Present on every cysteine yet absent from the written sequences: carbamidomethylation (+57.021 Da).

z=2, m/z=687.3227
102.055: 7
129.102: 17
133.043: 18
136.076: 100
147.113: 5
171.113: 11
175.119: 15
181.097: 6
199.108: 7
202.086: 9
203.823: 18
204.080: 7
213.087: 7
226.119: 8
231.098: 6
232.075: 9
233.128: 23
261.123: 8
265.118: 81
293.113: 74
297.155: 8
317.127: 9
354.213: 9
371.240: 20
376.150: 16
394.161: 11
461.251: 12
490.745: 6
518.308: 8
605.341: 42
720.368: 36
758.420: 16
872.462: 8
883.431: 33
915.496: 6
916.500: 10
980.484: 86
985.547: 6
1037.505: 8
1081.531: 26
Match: YETPYDSFPVR (very strong, 99%)
Molecular formula: C64H88N14O20; Monoisotopic mass: 1372.6299 Da; Cleavages seen: 8 of 10; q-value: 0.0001; Order not shown by the fragments: Y1-E2, P9-V10
Ions assigned: y1 +R at 175.119, y3 +PV at 371.240, y4 +F at 518.308, y5 +S at 605.341, y6 +D at 720.368, y7 +Y at 883.431, y8 +P at 980.484, y8²⁺ at 490.745, y9 +T at 1081.531, b2 +YE at 293.113, b3 +T at 394.161, y3-NH3 at 354.213, b3-H2O at 376.150, a2 at 265.118, TP-CO internal at 171.113, TP-H2O internal at 181.097, TP internal at 199.108, ET-H2O internal at 213.087, ET internal at 231.098, PY-CO internal at 233.128, PY internal at 261.123, immonium E at 102.055, immonium Y at 136.076

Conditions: enzyme=trypsin. The mass spectrometer was Q Exactive.